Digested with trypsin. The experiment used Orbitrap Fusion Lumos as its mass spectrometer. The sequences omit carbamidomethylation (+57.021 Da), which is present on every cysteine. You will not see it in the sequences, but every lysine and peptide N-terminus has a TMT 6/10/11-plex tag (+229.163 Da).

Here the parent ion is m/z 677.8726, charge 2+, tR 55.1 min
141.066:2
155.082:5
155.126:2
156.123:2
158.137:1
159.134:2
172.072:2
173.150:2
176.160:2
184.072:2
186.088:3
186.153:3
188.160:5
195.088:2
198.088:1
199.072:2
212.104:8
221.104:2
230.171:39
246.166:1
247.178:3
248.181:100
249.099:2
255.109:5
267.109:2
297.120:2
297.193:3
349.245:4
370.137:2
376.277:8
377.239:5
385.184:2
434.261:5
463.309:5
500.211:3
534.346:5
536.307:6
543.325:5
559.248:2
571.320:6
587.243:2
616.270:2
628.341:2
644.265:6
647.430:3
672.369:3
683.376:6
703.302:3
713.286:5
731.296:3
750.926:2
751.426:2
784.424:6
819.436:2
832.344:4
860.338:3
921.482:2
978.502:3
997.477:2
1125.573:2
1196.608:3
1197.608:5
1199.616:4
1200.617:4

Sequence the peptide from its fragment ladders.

For the precursor at m/z 677.8726 in charge state 2+, the neutral mass is 1353.731 Da.

y series, reading in from the C-terminus, initial value water plus a proton (19.018):
y1 376.277: +357.259 = K(+229.16)
y2 536.307: +160.030 = C(+57.02)
y3 683.376: +147.069 = F
y4 784.424: +101.048 = T
y5 921.482: +137.058 = H
y6 978.502: +57.020 = G
MH+ - last y ion: 376.24 = F with the terminal +229.16

The b series is read from the N-terminus and starts from a proton (1.007):
b1 377.239: +376.232 = F with the terminal +229.16
b2 434.261: +57.022 = G
b3 571.320: +137.059 = H
b4 672.369: +101.049 = T
b5 819.436: +147.067 = F
Gap between the last b ion and the whole peptide (MH+, less water): 517.29 = possibly C(+57.02) + K(+229.16)

Peptide: FGHTFCK | calculated mass: 1353.727 Da.

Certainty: very high, 99%
Interpreted peaks:
cleaved tag	230.171
y1	376.277
y4	784.424
b3	571.320
y2	536.307
y3	683.376
a3	543.325
b1	377.239
b2	434.261
a1	349.245
y6	978.502
b4	672.369
y5	921.482
b5	819.436